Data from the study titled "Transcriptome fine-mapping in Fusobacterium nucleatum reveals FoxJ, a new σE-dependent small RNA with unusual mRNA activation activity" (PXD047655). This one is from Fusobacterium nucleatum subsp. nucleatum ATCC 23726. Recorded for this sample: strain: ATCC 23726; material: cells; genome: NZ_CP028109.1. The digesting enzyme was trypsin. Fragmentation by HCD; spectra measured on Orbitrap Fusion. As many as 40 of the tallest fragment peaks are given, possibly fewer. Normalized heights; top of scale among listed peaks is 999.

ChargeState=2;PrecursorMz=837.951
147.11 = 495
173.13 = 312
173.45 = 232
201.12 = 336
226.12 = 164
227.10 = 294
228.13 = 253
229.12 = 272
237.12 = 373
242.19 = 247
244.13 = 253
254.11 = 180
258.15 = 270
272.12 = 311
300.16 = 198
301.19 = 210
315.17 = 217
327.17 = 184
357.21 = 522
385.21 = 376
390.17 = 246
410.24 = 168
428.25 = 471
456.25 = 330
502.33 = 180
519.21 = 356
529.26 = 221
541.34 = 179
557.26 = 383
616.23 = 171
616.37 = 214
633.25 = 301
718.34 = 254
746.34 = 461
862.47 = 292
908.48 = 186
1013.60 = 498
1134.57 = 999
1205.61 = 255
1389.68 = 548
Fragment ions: 147.11 is y(1), 502.33 is y(4), 616.37 is y(5), 908.48 is y(7), 1134.57 is y(9), 1205.61 is y(10), 242.19 is b(2), 357.21 is b(3), 541.34 is b(5), 258.15 is y(2)-H2O, 300.16 is int DLA, 390.17 is int PEY, 428.25 is int KDLA, 519.21 is int PEYE, 633.25 is int PEYEN, 746.34 is int PEYENL
Hits:
#1 IKDLAPEYENLLEK [0.50]
#2 IKDLAPEYENLIEK [0.50]
The sequence fits with Ile and with Leu.
Precursor neutral mass: 1673.887 Da